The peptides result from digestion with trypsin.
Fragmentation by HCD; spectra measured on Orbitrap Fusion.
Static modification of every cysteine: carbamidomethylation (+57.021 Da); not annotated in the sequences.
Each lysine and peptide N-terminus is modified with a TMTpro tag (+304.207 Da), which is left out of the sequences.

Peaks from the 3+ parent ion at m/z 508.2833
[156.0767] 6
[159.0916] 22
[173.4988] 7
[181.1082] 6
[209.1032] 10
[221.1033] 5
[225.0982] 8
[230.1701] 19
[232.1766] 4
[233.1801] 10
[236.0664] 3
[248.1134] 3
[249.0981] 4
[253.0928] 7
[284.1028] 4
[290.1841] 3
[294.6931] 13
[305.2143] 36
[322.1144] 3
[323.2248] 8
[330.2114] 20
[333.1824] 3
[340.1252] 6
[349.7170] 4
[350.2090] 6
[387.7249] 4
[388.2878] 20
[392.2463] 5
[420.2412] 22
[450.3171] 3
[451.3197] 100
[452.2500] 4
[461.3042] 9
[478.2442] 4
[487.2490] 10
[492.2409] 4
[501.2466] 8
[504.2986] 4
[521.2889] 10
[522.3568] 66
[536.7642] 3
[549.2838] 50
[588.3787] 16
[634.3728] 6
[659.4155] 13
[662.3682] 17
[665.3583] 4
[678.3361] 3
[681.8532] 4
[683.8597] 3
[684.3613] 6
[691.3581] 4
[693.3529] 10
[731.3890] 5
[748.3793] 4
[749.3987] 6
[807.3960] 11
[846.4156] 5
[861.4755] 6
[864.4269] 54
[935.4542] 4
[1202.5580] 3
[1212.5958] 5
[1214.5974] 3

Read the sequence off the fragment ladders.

Precursor (3+) at m/z 508.2833: neutral mass 1521.828 Da.

In the y series, reading runs from the C-terminus and begins at water plus a proton (19.018):
y1 451.3197: +432.3019 = K(+304.21)
y2 522.3568: +71.0371 = A
y3 659.4155: +137.0587 = H
y5 861.4755: +202.0600 = a gap that may be A + M, or D + S (this step gives no order)
The whole peptide (MH+) lies 661.36 above the last y ion, matching a gap (residues unknown)

Beginning at a proton (1.007), read the b ions from the N-terminus:
b1 420.2412: +419.2339 = D with the terminal +304.21
b2 549.2838: +129.0426 = E
b3 662.3682: +113.0844 = L/I
b4 749.3987: +87.0305 = S
b5 864.4269: +115.0282 = D
Spacing between the final b ion and MH+ minus water: 640.40 = a gap (residues unknown)

Assigned peptide DEISDHAK, theoretical mass 1521.828 Da. These steps cannot tell L from I.

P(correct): 99%
Assignments: y_1 at 451.3197; y_2 at 522.3568; b_5 at 864.4269; b_2 at 549.2838; whole tag at 305.2143; b_1 at 420.2412; y_3++ at 330.2114; b_3 at 662.3682; y_3 at 659.4155; int. HA at 209.1032; a_2 at 521.2889; b_6++ at 501.2466; int. DH-CO at 225.0982; int. DH at 253.0928; int. SDH at 340.1252; a_3 at 634.3728; int. HA-CO at 181.1082; y_5 at 861.4755; b_4 at 749.3987; a_1 at 392.2463; b_4-H2O at 731.3890; b_5-H2O at 846.4156; y_4++ at 387.7249; b_6-H2O++ at 492.2409; b_7++ at 536.7642; int. SDH-H2O at 322.1144